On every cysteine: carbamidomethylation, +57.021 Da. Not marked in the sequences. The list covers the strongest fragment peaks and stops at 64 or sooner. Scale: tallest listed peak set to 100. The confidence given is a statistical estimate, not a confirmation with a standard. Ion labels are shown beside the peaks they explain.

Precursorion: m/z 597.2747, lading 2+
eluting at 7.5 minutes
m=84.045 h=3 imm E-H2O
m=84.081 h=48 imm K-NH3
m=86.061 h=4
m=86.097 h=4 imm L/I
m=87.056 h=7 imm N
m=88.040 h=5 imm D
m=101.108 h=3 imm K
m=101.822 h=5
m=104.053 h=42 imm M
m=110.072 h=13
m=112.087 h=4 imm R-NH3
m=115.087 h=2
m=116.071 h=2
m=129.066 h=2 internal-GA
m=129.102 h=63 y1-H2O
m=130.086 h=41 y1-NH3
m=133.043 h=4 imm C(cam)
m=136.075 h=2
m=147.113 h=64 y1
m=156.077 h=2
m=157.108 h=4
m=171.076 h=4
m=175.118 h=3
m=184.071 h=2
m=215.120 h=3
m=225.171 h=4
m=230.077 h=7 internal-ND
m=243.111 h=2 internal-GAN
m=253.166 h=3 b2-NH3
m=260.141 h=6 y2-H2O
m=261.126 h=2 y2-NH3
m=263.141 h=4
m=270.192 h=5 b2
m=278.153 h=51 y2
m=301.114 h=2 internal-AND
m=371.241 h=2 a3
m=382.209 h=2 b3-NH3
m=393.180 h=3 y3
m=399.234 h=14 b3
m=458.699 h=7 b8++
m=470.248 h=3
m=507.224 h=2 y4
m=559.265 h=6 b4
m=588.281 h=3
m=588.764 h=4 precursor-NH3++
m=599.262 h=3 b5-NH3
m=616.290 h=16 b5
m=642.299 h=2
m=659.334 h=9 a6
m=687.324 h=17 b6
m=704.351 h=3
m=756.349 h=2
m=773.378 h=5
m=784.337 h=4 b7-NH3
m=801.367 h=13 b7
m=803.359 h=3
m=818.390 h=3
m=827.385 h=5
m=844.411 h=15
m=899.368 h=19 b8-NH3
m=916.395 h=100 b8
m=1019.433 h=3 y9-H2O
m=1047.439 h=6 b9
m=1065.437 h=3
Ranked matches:
1) RLECGANDMK - almost certain
Formula: C46H80N16O17S2; Calculated monoisotopic mass: 1192.5329 Da; Error: +1.6 ppm; Intensity explained: 86%; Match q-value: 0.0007; Protein: Uromodulin (UMOD, P07911); Taxon: Homo sapiens; Precursor neutral mass: 1192.535 Da; Order taken from the database: R1-L2

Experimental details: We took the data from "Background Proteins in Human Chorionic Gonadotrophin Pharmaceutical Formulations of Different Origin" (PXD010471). Taxon: Homo sapiens. The sample was digested using trypsin. For these measurements the instrument was Q Exactive and fragmentation was done by HCD.